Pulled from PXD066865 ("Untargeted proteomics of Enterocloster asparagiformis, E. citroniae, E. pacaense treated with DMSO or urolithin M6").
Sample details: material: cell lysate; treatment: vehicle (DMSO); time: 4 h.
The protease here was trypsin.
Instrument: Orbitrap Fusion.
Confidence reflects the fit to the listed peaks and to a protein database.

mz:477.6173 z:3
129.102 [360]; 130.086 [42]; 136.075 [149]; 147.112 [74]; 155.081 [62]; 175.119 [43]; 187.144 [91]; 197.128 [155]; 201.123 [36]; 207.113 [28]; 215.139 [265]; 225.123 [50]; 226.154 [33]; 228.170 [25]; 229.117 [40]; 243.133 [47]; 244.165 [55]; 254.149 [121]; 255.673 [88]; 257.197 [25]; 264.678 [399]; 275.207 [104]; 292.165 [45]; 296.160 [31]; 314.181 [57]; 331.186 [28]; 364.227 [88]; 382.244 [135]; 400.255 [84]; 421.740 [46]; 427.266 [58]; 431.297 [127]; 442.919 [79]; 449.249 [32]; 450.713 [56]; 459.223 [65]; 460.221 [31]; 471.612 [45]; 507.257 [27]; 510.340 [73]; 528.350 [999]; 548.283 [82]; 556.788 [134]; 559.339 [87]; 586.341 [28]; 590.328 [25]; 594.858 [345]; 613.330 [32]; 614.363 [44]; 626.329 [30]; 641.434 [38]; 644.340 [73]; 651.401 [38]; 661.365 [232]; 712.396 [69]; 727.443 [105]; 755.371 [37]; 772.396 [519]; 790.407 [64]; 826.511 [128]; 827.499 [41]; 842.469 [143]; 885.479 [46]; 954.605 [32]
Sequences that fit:
1) ELAYKGQIPGVKK | 0.99
PTMs: none | Chemical formula: C66H111N17O18 | Theoretical neutral mass: 1429.8293 Da | Bonds covered: 10 of 12 | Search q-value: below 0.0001 | Protein match: Small ribosomal subunit protein uS14 (rpsZ, A0A3E2V8R2) | Location: 46-58 | Taxon: Enterocloster citroniae | Order taken from the database: G6-Q7, G10-V11
Peak identities: 129.102 y1-H2O, 130.086 y1-NH3, 136.075 imm. Y, 147.112 y1, 155.081 internal-PG, 215.139 a2, 225.123 b2-H2O, 228.170 internal-VK, 243.133 b2, 254.149 internal-PGV, 257.197 y2-H2O, 264.678 y5++, 275.207 y2, 292.165 internal-YK, 296.160 b3-H2O, 314.181 internal-KGQ, 382.244 internal-PGVK, 427.266 internal-KGQI, 431.297 y4, 459.223 b4-H2O, 471.612 precursor-H2O+++, 528.350 y5, 559.339 y10++, 586.341 y11-NH3++, 594.858 y11++, 641.434 y6, 644.340 b6-H2O, 651.401 y12++, 772.396 b7-H2O, 790.407 b7, 826.511 y8, 885.479 b8-H2O, 954.605 y9